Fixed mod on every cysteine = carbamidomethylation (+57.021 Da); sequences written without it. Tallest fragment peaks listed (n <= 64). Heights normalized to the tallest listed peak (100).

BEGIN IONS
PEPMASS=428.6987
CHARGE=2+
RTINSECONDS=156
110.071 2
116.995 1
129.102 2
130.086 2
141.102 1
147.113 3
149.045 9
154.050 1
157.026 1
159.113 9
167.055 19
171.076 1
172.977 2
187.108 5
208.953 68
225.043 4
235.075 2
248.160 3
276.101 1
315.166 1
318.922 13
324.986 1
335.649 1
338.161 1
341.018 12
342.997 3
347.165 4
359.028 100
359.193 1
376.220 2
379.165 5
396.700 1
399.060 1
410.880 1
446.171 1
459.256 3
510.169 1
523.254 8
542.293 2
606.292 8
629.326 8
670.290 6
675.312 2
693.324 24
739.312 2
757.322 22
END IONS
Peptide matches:
1. VSM[Oxidation]M[Oxidation]QTK (confidence 0.99)
Mods: oxidation on M3 and oxidation on M4
Chemical formula: C33H61N9O13S2
Calculated monoisotopic mass: 855.3830 Da
Precursor error: -0.2 ppm
Explained intensity: 30%
Backbone bonds with an ion: 6 of 6
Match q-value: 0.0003
From protein: Heparin cofactor 2 (Serpind1, P49182)
Measured neutral mass: 855.383 Da
Order not shown by the fragments: none
Labelled peaks: y6-64 = 693.32 | y6 = 757.32 | a2 = 159.11 | y5-64 = 606.29 | y4 = 523.25 | y5 = 670.29 | b2 = 187.11 | y6^2 = 379.17 | y6-64^2 = 347.17 | y4-64 = 459.26 | y1 = 147.11 | y2 = 248.16 | y1-18 = 129.10 | y3 = 376.22 | y6-18 = 739.31 | y1-17 = 130.09 | y5^2 = 335.65 | y3-17 = 359.19 | precursor-64^2 = 396.70

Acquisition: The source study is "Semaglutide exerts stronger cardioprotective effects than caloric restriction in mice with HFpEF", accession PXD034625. The origin of the sample is Mus musculus. Aged female mice were fed a high-fat diet with angiotensin II infusion to model HFpEF, then treated with semaglutide, vehicle or pair feeding, and compared with chow controls. Left ventricle and plasma proteomes were measured. Conditions of this sample: material: blood plasma. Digestion protease: trypsin. Precursors were fragmented using HCD.